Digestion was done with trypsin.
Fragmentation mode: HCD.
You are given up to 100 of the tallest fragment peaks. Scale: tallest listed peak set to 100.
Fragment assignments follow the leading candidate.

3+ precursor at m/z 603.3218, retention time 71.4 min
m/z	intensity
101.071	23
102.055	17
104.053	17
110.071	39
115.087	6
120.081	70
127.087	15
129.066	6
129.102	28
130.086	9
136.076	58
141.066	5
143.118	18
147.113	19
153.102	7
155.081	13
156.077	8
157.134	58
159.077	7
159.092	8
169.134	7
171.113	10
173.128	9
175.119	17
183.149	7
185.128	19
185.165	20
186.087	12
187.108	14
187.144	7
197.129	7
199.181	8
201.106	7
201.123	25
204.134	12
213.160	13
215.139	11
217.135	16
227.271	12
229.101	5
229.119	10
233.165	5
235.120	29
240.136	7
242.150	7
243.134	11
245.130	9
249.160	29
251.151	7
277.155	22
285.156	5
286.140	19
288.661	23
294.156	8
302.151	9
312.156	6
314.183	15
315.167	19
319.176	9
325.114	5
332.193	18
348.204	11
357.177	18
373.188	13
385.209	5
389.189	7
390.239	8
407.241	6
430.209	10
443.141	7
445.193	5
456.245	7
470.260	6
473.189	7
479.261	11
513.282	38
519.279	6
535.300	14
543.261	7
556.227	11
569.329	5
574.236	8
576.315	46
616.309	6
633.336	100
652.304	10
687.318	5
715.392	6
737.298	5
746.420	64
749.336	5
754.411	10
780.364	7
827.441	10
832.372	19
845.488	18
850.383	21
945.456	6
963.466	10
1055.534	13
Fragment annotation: y1 at 147.113; y2 at 204.134; y3 at 332.193; y4 at 479.261; y4++ at 240.136; y5 at 576.315; y5++ at 288.661; y6 at 633.336; y7 at 746.420; y8 at 845.488; b2 at 277.155; b3 at 390.239; b4 at 519.279; b6 at 749.336; b7 at 850.383; b8 at 963.466; y1-H2O at 129.102; y1-NH3 at 130.086; y2-NH3 at 187.108; y3-H2O at 314.183; y3-NH3 at 315.167; b7-H2O at 832.372; b8-H2O at 945.456; a2 at 249.160; internal GP-CO at 127.087; internal LG-CO at 143.118; internal GP at 155.081; internal LG at 171.113; internal LV-CO at 185.165; internal QG at 186.087; internal TL-CO at 187.144; internal TL-H2O at 197.129; internal LV at 213.160; internal TL at 215.139; internal PF-CO at 217.135; internal LE at 243.134; internal PF at 245.130; internal GPF at 302.151; internal PFQ at 373.188; internal GPFQ at 430.209; internal DDTL at 445.193; internal LEDD at 473.189; immonium Q at 101.071; immonium E at 102.055; immonium F at 120.081; immonium Y at 136.076
Matches:
1. YLLEDDTLVLGPFQGK (99%)
PTMs: none | Chemical formula: C84H130N18O26 | Theoretical neutral mass: 1806.9404 Da | Error: +1.8 ppm | Matched intensity: 60% | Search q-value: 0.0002 | Cleavage: one end was not made by the enzyme | Order not fixed by the main ion series: Y1-L2